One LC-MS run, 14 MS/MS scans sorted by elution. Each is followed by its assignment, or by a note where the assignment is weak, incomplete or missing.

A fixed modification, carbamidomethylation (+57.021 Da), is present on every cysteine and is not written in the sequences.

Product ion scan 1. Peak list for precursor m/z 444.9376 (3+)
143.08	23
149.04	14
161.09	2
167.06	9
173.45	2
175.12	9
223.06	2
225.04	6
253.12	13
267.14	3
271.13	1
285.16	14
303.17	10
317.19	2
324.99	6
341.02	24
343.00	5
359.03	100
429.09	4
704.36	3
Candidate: unidentified

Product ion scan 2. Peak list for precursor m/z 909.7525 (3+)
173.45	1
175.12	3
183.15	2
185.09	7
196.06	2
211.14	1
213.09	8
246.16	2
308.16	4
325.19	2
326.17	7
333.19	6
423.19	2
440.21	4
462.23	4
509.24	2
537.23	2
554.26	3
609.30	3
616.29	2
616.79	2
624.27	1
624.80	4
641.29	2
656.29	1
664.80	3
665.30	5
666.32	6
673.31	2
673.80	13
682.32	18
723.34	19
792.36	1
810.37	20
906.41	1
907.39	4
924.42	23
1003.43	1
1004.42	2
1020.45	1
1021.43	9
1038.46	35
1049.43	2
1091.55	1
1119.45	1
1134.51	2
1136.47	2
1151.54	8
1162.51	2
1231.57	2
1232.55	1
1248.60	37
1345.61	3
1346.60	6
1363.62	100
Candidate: unknown

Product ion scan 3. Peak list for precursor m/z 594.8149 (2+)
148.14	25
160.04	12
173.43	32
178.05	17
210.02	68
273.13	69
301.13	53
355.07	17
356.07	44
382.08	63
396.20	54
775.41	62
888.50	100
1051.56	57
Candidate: unidentified

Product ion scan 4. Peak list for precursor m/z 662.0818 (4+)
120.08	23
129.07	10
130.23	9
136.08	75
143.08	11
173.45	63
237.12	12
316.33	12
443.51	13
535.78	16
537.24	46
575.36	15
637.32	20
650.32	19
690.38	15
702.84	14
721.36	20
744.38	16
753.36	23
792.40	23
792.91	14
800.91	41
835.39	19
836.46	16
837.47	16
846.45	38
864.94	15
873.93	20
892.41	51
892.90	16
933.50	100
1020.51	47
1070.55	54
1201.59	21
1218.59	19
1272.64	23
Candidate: FQAAYSLTYNTIAMHSGVDTSVLR - probable
Mods: none
Peaks accounted for: immonium F 120.08, immonium Y 136.08, int. AA 143.08, y10++ 535.78, y5 575.36, y6 690.38, y15-NH3++ 792.40, y15++ 800.91, y8 846.45, y16-NH3++ 873.93, y9 933.50, y10 1070.55, y11 1201.59, y12 1272.64

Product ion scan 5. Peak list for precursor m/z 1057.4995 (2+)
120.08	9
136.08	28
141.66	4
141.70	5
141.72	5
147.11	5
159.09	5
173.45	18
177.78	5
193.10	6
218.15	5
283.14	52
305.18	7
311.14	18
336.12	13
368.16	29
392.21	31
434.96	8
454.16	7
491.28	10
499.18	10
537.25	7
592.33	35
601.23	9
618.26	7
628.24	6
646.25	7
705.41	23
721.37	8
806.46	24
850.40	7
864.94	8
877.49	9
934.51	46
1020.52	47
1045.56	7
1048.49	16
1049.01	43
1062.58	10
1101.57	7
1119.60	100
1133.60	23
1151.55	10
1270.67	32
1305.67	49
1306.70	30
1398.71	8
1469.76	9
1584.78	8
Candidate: no reliable match

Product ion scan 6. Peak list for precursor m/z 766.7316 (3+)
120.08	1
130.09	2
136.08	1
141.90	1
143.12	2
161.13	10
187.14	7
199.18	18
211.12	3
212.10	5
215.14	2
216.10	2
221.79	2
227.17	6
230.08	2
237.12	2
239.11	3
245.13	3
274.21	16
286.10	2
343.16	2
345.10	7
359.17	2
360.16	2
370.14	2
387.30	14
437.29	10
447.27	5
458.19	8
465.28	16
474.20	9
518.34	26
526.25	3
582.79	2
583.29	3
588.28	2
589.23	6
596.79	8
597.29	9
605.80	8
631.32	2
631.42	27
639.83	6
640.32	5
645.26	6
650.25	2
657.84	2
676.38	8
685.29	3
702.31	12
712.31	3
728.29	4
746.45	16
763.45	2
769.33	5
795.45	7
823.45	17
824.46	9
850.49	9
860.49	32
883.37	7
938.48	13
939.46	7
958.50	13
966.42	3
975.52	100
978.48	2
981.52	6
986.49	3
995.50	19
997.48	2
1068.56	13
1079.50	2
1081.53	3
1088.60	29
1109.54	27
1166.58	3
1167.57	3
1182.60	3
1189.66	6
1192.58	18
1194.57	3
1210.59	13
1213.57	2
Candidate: unknown

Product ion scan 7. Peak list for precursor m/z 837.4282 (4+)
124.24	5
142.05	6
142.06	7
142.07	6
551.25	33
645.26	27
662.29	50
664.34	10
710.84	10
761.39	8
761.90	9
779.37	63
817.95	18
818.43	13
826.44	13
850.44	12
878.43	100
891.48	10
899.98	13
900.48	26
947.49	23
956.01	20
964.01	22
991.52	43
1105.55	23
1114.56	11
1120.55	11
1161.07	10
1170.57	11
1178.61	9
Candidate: not identified

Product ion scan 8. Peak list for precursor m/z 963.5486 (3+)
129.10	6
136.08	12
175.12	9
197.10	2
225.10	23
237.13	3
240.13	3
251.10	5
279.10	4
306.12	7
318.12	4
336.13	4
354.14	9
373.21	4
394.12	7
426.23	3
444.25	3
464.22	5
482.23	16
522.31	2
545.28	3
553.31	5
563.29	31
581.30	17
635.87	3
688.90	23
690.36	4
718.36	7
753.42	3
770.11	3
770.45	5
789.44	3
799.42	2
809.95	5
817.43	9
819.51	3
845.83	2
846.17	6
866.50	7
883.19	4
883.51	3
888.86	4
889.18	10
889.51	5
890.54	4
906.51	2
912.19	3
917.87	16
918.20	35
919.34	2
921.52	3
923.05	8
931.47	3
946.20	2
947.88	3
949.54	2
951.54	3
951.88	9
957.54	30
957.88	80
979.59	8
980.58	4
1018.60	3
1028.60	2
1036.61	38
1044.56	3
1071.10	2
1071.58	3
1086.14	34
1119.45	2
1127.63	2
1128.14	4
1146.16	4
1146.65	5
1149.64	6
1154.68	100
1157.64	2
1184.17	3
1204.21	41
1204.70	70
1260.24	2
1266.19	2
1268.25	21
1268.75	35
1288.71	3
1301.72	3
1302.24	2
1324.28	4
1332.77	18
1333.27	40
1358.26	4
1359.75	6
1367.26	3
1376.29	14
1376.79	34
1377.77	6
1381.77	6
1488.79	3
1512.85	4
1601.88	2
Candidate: HSEKVHVNLLLLEARMQAALLYALR - confident
Mods: none
Peaks accounted for: immonium Y 136.08, y1 175.12, a2 197.10, b2 225.10, int. VH 237.13, b3-H2O 336.13, b3 354.14, int. SEKV 444.25, b4-H2O 464.22, b4 482.23, y4 522.31, a5 553.31, b5-H2O 563.29, b5 581.30, b11++ 635.87, y12++ 688.90, b6 718.36, y13++ 753.42, a7 789.44, b7-H2O 799.42, y14++ 809.95, b7 817.43, y7 819.51, y15++ 866.50, y8 890.54, y24+++ 917.87, y24+++ 13C 918.20, y16++ 923.05, b8 931.47, p-H2O+++ 957.54, p-NH3+++ 957.88, y17++ 979.59, y9 1018.60, y18++ 1036.61, b9 1044.56, b19++ 1071.10, y19++ 1086.14, b20++ 1127.63, b20++ 13C 1128.14, y20-NH3++ 1146.16, y10 1149.64, y20++ 1154.68, b10 1157.64, b21++ 1184.17, y21++ 1204.21, y21++ 13C 1204.70, y22++ 1268.25, y22++ 13C 1268.75, y11-NH3 1288.71, y23-NH3++ 1324.28, y23++ 1332.77, y23++ 13C 1333.27, y12-NH3 1359.75, y24-H2O++ 1367.26, y24++ 1376.29, y12 1376.79, y13-NH3 1488.79, b13 1512.85, y14-NH3 1601.88

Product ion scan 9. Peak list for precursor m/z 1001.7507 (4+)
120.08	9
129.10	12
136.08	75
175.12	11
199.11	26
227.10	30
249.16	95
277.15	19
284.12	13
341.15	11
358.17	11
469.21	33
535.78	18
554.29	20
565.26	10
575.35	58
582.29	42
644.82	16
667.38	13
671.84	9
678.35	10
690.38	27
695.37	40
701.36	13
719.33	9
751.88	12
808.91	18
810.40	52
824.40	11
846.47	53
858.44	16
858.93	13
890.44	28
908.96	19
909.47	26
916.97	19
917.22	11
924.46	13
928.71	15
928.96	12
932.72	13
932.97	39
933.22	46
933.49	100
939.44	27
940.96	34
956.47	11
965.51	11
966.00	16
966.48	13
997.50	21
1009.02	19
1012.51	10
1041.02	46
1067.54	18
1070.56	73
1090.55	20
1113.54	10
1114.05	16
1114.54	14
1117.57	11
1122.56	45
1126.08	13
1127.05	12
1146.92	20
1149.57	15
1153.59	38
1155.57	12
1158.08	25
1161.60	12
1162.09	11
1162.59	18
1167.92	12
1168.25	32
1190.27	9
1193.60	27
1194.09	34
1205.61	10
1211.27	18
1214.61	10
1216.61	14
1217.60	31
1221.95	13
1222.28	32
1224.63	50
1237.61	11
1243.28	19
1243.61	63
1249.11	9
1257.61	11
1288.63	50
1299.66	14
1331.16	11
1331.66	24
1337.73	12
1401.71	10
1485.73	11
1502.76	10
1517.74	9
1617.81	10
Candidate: LYPEGGQLLDEKFQAAYSLTYNTIAM[+15.9949]HSGVDTSVLR - confident
Mods: oxidation on M26
Peaks accounted for: immonium F 120.08, immonium Y 136.08, y1 175.12, int. PE-CO 199.11, int. PE 227.10, a2 249.16, b2 277.15, int. PEG 284.12, int. PEGG 341.15, int. PEGGQ 469.21, y10++ 535.78, y5 575.35, int. PEGGQL 582.29, y12++ 644.82, y6 690.38, y13++ 701.36, y14++ 751.88, y15++ 808.91, y8 846.47, b8 858.44, y16++ 890.44, y17-CH4SO++ 908.96, y17-CH4SO++ 13C 909.47, y34++++ 932.72, y34++++ 13C 932.97, y34++++ 13C2 933.22, y9 933.49, y17++ 940.96, y18-CH4SO++ 965.51, y18++ 997.50, y19-CH4SO++ 1009.02, y19++ 1041.02, y10 1070.56, y20-CH4SO++ 1090.55, y20-H2O++ 1113.54, y20-NH3++ 1114.05, y20++ 1122.56, y21-CH4SO++ 1126.08, y21-NH3++ 1149.57, y11-CH4SO 1153.59, y21++ 1158.08, y32+++ 1167.92, y32+++ 13C 1168.25, y22++ 1193.60, y11 1217.60, y12-CH4SO 1224.63, y34+++ 1243.28, y34+++ 13C 1243.61, y23-NH3++ 1249.11, y23++ 1257.61, y12 1288.63, y24++ 1331.16, y24++ 13C 1331.66, y13-CH4SO 1337.73, y13 1401.71, y14-NH3 1485.73, y14 1502.76

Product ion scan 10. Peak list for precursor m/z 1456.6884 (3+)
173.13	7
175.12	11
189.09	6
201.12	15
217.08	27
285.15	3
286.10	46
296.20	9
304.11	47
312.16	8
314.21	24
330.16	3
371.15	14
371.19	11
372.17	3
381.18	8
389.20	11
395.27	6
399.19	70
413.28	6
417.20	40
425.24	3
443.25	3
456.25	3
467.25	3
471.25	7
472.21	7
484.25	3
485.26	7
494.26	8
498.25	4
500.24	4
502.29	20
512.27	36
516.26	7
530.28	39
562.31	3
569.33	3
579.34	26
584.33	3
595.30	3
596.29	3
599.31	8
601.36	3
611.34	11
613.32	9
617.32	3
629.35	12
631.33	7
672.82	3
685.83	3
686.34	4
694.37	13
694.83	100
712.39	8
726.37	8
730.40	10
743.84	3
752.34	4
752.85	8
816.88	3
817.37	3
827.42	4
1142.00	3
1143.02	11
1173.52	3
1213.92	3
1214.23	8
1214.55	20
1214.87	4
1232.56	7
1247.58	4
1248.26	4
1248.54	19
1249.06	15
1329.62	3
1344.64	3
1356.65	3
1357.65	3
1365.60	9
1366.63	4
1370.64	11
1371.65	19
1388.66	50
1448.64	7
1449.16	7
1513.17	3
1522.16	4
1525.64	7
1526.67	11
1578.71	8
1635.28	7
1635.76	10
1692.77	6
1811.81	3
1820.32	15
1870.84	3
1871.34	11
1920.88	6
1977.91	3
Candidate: SESLLVTPSADILEPSPHPDMLCFVEDPTFGYEDFTRR - probable
Mods: only the fixed ones
Peaks accounted for: int. SL-CO 173.13, y1 175.12, a2 189.09, int. SL 201.12, b2 217.08, b3-H2O 286.10, int. SLL-H2O 296.20, b3 304.11, int. ESL-H2O 312.16, int. SLL 314.21, int. ESL 330.16, a4 389.20, b4-H2O 399.19, int. SLLV 413.28, b4 417.20, int. ESLL 443.25, int. DILE 471.25, b5-H2O 512.27, b5 530.28, y4-NH3 562.31, y4 579.34, b6-H2O 611.34, b6 629.35, y11-H2O++ 685.83, y5 694.37, y11++ 694.83, b7-H2O 712.39, b7 730.40, y12-NH3++ 743.84, y12++ 752.34, y13++ 816.88, y18++ 1142.00, y9-NH3 1173.52, y11-H2O 1370.64, y11-NH3 1371.65, y11 1388.66, y24-NH3++ 1448.64, y25-NH3++ 1513.17

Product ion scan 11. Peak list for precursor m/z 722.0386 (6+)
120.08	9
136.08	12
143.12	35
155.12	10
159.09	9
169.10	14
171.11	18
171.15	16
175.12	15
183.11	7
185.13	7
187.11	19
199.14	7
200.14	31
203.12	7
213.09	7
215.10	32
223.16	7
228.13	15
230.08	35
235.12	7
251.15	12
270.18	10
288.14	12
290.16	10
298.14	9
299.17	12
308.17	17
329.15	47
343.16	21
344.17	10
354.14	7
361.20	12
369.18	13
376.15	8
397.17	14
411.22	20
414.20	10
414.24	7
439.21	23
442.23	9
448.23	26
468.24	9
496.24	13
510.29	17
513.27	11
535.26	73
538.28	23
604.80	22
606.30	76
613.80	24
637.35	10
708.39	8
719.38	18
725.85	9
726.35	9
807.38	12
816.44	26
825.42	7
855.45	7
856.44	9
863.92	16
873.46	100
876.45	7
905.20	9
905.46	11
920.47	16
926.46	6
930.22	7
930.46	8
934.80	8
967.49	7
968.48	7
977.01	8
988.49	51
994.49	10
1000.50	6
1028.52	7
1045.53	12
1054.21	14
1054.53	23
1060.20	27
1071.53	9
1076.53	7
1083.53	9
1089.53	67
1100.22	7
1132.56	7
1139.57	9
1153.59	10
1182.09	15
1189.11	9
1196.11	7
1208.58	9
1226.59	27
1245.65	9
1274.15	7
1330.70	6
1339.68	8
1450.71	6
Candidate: VDNLAVVMGLHPDYFTSFWRLHYLLLHTDGPLASSWR - confident
Mods: none
Peaks accounted for: immonium F 120.08, immonium Y 136.08, int. AV-CO 143.12, immonium W 159.09, int. AV 171.11, int. VV-CO 171.15, y1 175.12, int. LA 185.13, a2 187.11, int. VV 199.14, int. NL-CO 200.14, int. PD 213.09, b2 215.10, int. LH-CO 223.16, int. NL 228.13, int. DN 230.08, int. HP 235.12, int. LH 251.15, int. AVV 270.18, int. VMG 288.14, int. NLA 299.17, int. GLH 308.17, b3 329.15, int. DNL 343.16, y2-NH3 344.17, y2 361.20, int. PDY 376.15, int. DNLA 414.20, int. MGLH 439.21, b4 442.23, y3 448.23, b5-NH3 496.24, b5 513.27, y4 535.26, y11-H2O++ 604.80, y5 606.30, y11++ 613.80, y6 719.38, y7 816.44, b8-NH3 825.42, y8-H2O 855.45, y8 873.46, b17++ 930.46, y9 988.49, y26+++ 1060.20, y10-H2O 1071.53, y10 1089.53, y11-H2O 1208.58, y11 1226.59, y12 1339.68

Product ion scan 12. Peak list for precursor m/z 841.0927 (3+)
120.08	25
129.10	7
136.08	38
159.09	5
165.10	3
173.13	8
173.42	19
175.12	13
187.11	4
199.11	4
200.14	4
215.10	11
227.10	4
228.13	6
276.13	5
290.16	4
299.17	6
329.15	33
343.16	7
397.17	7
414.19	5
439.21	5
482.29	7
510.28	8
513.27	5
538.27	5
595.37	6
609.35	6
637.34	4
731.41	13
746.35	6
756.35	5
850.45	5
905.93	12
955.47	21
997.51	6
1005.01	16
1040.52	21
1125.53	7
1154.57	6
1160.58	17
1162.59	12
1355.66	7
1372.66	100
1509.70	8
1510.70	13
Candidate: unknown

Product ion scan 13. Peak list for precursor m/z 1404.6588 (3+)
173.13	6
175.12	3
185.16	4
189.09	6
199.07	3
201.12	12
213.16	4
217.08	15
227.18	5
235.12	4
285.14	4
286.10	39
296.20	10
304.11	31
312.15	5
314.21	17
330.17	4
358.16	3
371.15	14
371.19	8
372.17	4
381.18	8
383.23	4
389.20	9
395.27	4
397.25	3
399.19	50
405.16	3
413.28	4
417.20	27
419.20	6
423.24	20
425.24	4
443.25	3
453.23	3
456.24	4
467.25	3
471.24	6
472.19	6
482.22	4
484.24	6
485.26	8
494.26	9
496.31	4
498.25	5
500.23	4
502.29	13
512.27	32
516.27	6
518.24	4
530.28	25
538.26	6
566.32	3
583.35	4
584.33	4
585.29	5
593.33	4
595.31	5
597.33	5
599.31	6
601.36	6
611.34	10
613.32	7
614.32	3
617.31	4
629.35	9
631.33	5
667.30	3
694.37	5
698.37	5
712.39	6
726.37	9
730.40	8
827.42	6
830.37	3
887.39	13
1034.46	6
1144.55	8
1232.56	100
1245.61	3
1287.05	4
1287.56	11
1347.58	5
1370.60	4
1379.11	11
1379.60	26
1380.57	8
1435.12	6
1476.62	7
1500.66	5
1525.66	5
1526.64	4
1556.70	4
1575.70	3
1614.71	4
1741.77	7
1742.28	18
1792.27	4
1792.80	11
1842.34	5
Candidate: SESLLVTPSADILEPSPHPDMLCFVEDPTFGYEDFTR - confident
Mods: only the fixed ones
Peaks accounted for: int. SL-CO 173.13, y1 175.12, int. LV-CO 185.16, a2 189.09, b2-H2O 199.07, int. SL 201.12, int. LV 213.16, b2 217.08, int. LL 227.18, int. PH 235.12, b3-H2O 286.10, int. SLL-H2O 296.20, b3 304.11, int. ESL-H2O 312.15, int. SLL 314.21, int. ESL 330.17, a4 389.20, b4-H2O 399.19, int. MLC 405.16, int. SLLV 413.28, b4 417.20, int. PSPH 419.20, y3 423.24, int. ESLL 443.25, int. DILE 471.24, a5 502.29, b5-H2O 512.27, b5 530.28, y4 538.26, int. PSADIL 597.33, a6 601.36, b6-H2O 611.34, b6 629.35, y5 667.30, b7-H2O 712.39, b7 730.40, y6 830.37, y7 887.39, y8 1034.46, y10 1232.56, b23++ 1245.61, y21++ 1287.05, y11 1347.58, y23-NH3++ 1370.60, y23++ 1379.11, y23++ 13C 1379.60, y24-NH3++ 1435.12, y12 1476.62, y26++ 1556.70, y13 1575.70, y30++ 1741.77, y30++ 13C 1742.28, y31++ 1792.27

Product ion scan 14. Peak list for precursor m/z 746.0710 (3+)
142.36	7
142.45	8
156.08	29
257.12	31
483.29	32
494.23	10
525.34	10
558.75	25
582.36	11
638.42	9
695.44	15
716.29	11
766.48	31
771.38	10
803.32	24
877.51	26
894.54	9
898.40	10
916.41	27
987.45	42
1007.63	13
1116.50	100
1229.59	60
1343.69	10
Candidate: unidentified

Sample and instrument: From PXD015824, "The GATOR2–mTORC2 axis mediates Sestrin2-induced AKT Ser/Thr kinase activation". Sample origin: Homo sapiens. The study asks how Sestrin2 activates AKT in liver cells and whether it acts through GATOR2 and mTORC2. HepG2 cells were transduced with adenovirus expressing GFP (control) or Flag-Sestrin2, and Flag immunoprecipitates were analysed by LC-MS/MS to identify Sestrin2 interaction partners. Protease: trypsin. Which instrument and fragmentation? Orbitrap Fusion and HCD.